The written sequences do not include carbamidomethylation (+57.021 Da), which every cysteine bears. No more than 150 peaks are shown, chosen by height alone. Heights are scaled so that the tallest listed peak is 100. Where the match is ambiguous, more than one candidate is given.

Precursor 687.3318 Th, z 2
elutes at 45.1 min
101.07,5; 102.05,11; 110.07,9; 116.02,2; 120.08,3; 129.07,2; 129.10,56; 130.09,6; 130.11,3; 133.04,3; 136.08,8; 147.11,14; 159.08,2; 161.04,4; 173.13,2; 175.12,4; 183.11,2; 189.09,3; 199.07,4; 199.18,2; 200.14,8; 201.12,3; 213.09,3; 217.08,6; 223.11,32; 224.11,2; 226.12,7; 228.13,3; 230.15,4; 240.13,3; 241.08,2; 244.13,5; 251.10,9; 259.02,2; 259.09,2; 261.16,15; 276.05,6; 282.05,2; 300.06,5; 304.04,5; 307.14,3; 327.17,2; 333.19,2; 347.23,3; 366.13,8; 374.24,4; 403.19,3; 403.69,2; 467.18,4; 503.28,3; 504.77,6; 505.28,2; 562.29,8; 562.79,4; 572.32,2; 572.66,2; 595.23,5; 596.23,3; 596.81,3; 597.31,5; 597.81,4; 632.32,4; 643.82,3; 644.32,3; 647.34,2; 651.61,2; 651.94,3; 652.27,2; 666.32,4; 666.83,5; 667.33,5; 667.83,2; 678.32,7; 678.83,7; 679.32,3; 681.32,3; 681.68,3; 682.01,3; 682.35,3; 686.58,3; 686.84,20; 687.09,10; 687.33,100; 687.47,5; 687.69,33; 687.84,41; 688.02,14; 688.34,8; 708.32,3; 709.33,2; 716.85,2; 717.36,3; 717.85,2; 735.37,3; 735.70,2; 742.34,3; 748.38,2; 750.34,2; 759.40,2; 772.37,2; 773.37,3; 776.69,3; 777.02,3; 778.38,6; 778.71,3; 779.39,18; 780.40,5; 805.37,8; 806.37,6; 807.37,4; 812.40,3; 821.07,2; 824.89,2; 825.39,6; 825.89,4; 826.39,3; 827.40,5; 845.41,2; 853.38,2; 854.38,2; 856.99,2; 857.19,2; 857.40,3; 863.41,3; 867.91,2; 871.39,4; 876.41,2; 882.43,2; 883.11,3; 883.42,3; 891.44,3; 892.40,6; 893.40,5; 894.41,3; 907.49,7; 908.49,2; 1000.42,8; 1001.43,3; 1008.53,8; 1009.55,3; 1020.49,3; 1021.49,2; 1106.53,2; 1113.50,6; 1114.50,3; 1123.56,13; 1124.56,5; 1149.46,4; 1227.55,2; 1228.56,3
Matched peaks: 102.05 (Imm-E); 120.08 (Imm-F); 129.10 (y1-H2O); 130.09 (y1-NH3); 130.11 (y1-H2O 13C); 136.08 (Imm-Y); 147.11 (y1); 223.11 (a2); 224.11 (a2 13C); 244.13 (y2-NH3); 251.10 (b2); 261.16 (y2); 366.13 (b3); 374.24 (y3); 467.18 (b4); 503.28 (y4); 504.77 (y8++); 562.29 (y9++); 562.79 (y9++ 13C); 632.32 (y5); 643.82 (y10++); 644.32 (y10++ 13C); 678.32 (precursor-H2O++); 678.83 (precursor-H2O++ 13C); 742.34 (b6); 779.39 (y6); 780.40 (y6 13C); 853.38 (b7-H2O); 854.38 (b7-H2O 13C); 871.39 (b7); 907.49 (y7); 908.49 (y7 13C); 1000.42 (b8); 1001.43 (b8 13C); 1008.53 (y8); 1009.55 (y8 13C); 1106.53 (y9-NH3); 1113.50 (b9); 1114.50 (b9 13C); 1123.56 (y9); 1124.56 (y9 13C); 1227.55 (b10); 1228.56 (b10 13C)
Possible sequences:
  SYDTKFEEINK | 99%
PTMs: none | Explained intensity: 37% | Backbone bonds with an ion: 10 of 10 | Measured neutral mass: 1372.649 Da | Peptide ends: one end was not made by the enzyme | Order taken from the database: none

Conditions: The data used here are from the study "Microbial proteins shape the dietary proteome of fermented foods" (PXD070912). Bead-beating lysis in 5% SDS, S-Trap digestion with trypsin, 1 µg peptides on 75 cm PepMap C18 nanoLC, 140 min gradient, Orbitrap Exploris 480 DDA top-15. Sample details: material: tempeh; extract: SDS lysate, S-Trap tryptic peptides. The peptides result from digestion with trypsin. The mass spectrometer used was Orbitrap Exploris 480, with HCD as the fragmentation method.